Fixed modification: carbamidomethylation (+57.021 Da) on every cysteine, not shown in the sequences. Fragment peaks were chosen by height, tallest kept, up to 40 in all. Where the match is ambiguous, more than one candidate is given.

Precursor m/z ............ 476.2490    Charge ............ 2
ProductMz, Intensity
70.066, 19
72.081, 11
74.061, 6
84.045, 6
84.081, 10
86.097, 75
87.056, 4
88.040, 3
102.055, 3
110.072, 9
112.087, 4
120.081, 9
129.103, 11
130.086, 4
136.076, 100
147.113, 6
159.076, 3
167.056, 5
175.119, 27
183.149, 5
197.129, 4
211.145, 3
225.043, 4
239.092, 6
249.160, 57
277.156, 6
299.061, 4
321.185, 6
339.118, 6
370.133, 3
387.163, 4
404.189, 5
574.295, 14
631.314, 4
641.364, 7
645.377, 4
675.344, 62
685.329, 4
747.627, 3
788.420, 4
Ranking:
1. YITGINDR (prob. 99%)
Modifications: none; Monoisotopic mass: 950.4821 Da; Bonds covered: 5 of 7; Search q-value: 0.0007; Protein: NOT family protein, putative (PF3D7_1417200, Q8ILS4); Protein positions: 1356-1363; Observed mass: 950.483 Da; Residues whose order the peaks leave open: G4-I5, N6-D7
Peaks accounted for:
136.08 → imm. Y
86.10 → imm. L/I
675.34 → y6
249.16 → a2
175.12 → y1
574.30 → y5
277.16 → b2
74.06 → imm. T
404.19 → y3
387.16 → y3-NH3
788.42 → y7
112.09 → imm. R-NH3
87.06 → imm. N
159.08 → internal TG
88.04 → imm. D

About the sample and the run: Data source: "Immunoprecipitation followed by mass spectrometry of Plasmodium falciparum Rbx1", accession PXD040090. The sample was taken from Plasmodium falciparum 3D7. Sample conditions: genotype: episomal PfRbx1-myc expression; treatment: Myc-Trap immunoprecipitation; extract: anti-Myc immunoprecipitate eluate. The proteins had been digested by trypsin. Run on Q Exactive HF, fragmented with HCD.